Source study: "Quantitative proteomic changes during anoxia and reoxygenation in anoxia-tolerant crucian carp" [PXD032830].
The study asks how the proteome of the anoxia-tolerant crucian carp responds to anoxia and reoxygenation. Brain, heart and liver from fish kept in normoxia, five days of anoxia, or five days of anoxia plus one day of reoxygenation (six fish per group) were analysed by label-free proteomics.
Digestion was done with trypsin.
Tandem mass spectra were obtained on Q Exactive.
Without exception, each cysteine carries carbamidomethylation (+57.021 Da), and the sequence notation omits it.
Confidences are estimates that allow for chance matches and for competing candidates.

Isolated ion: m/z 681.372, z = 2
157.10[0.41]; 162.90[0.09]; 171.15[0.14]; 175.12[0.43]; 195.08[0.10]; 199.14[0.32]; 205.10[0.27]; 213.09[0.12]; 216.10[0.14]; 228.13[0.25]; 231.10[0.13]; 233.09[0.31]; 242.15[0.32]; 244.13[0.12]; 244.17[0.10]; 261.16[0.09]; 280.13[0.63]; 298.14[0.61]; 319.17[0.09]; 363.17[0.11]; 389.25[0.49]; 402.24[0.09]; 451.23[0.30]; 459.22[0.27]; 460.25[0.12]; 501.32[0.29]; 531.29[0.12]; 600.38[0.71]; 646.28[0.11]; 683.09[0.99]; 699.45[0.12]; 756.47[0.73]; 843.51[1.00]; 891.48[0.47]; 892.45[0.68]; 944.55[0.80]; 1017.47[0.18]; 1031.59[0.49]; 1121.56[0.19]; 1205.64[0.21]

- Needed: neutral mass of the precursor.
  The calculation (m/z − 1.00728) × 2 returns 1360.729 Da.

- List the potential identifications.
  GVSSSTSGVVVQVR [high]

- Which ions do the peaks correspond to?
  b2 at 157.10 | VV-CO internal at 171.15 | y1 at 175.12 | VV internal at 199.14 | VQ internal at 228.13 | b3 at 244.13 | y3 at 402.24 | y4 at 501.32 | y5 at 600.38 | y6 at 699.45 | y7 at 756.47 | y8 at 843.51 | y9 at 944.55 | y10 at 1031.59 | y12 at 1205.64

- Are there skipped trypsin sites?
  None present.

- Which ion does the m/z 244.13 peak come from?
  The annotation at m/z 244.13 is b3, which stands for the first 3 residues (GVS), charge 1+.

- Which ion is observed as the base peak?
  The peak at m/z 843.51 is the ion y8, which here means the last 8 residues (SGVVVQVR), charge 1+.